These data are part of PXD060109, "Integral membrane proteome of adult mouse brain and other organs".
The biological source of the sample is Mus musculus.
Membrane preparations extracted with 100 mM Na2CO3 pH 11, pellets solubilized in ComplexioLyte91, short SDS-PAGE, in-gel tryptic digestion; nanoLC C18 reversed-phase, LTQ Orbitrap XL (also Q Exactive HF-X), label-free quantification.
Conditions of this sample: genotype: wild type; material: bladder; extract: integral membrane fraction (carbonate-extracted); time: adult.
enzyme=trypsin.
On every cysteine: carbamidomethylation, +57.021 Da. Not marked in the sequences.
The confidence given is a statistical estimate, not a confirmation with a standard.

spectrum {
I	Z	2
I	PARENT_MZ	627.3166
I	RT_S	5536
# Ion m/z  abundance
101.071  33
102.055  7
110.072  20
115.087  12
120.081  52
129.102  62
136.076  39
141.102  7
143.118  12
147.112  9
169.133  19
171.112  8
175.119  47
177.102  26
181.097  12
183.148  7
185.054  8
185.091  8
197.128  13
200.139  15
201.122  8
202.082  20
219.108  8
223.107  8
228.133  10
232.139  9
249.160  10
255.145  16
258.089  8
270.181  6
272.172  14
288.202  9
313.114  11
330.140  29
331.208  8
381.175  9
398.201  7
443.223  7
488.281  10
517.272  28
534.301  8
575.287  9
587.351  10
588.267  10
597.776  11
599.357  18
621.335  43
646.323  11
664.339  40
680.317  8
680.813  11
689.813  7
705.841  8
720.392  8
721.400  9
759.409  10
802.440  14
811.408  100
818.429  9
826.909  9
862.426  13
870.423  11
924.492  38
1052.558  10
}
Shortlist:
#1 SNQIFFGEVGR	high, 99%
Modified residues: none | Elemental formula: C56H84N16O17 | Calculated monoisotopic mass: 1252.6200 Da | Stretches of unproven order: S1-N2, G7-E8
Explained peaks:
immonium Q	101.071
immonium E	102.055
immonium F	120.081
y1	175.119
b2-NH3	185.054
b2	202.082
y2	232.139
b3-NH3	313.114
b3	330.140
y3	331.208
b4	443.223
y5	517.272
y10-NH3²⁺	575.287
y6-H2O	646.323
y6	664.339
y7	811.408
y8	924.492
y9	1052.558